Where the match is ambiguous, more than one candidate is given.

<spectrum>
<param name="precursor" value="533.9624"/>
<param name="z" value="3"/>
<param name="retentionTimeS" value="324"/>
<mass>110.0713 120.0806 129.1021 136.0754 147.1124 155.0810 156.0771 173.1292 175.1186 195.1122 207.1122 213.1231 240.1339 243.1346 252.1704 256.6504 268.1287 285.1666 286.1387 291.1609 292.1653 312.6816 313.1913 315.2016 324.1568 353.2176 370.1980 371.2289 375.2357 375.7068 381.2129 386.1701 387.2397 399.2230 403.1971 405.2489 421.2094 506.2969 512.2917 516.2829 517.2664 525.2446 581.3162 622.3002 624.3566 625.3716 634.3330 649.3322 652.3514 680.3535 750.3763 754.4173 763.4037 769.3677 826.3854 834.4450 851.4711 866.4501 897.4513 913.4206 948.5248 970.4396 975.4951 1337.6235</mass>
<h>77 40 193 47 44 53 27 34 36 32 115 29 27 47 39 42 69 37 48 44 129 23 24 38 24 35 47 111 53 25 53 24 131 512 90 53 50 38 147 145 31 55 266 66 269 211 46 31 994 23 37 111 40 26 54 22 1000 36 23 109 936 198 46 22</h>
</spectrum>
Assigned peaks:
| m/z | ion |
|---|---|
| 110.0713 | immonium H |
| 175.1186 | y1 |
| 195.1122 | int(PP) |
| 240.1339 | int(PAA) |
| 243.1346 | int(EL) |
| 256.6504 | y4^2+ |
| 285.1666 | b2 |
| 291.1609 | b6^2+ |
| 313.1913 | y5^2+ |
| 324.1568 | int(PPE) |
| 375.2357 | y3 |
| 512.2917 | y4 |
| 581.3162 | b6 |
| 624.3566 | a7 |
| 625.3716 | y5 |
| 634.3330 | b7-H2O |
| 652.3514 | b7 |
| 754.4173 | y6 |
| 834.4450 | y7-NH3 |
| 851.4711 | y7 |
| 948.5248 | y8 |
| 975.4951 | b10 |
Matches:
1) QRPAAGAPPELHSLR (confidence 0.99)
Formula: C69H114N24O20; Error: +0.8 ppm; Intensity explained: 60%; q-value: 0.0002

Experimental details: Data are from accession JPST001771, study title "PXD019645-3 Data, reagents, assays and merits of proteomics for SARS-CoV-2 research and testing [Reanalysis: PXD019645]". Recorded for this sample: material: cells. Enzyme used for proteolysis: trypsin. Spectrometer: Orbitrap Fusion Lumos.